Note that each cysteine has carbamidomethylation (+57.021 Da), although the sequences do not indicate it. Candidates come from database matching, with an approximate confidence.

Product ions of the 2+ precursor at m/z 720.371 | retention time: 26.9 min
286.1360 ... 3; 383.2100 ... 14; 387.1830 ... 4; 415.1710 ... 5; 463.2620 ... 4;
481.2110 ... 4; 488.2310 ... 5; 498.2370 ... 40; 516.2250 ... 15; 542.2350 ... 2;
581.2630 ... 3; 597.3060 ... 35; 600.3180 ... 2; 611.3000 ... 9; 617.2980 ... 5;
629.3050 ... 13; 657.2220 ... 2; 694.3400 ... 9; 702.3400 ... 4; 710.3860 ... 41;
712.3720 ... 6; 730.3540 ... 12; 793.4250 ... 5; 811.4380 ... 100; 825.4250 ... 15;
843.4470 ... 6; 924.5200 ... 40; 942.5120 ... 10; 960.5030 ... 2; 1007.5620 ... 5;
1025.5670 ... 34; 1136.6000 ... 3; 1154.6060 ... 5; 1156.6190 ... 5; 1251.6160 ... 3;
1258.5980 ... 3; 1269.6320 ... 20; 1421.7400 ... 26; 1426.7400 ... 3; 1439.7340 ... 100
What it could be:
#1 GLDETLTLVN[+0.9840]HAR: high, 98%
Theoretical neutral mass: 1438.7416 Da
Organism: Periconia digitata
Measured neutral mass: 1438.727 Da
Residues the ladder does not order: G1-L2, H11-R13
Explained peaks: 286.1360 = b3; 383.2100 = y3; 481.2110 = y4-NH3; 488.2310 = a5; 498.2370 = y4; 516.2250 = b5; 597.3060 = y5; 611.3000 = b6-H2O; 629.3050 = b6; 710.3860 = y6; 730.3540 = b7; 793.4250 = y7-H2O; 811.4380 = y7; 825.4250 = b8-H2O; 843.4470 = b8; 924.5200 = y8; 942.5120 = b9; 1007.5620 = y9-H2O; 1025.5670 = y9; 1136.6000 = y10-H2O; 1154.6060 = y10; 1251.6160 = y11-H2O; 1269.6320 = y11; 1439.7340 = precursor

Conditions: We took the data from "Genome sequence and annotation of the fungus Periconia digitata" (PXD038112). Sample origin: Periconia digitata. Sample conditions: strain: Y3 (CNCM I-4278); material: mycelium. The protease used was trypsin. The instrument was timsTOF Pro.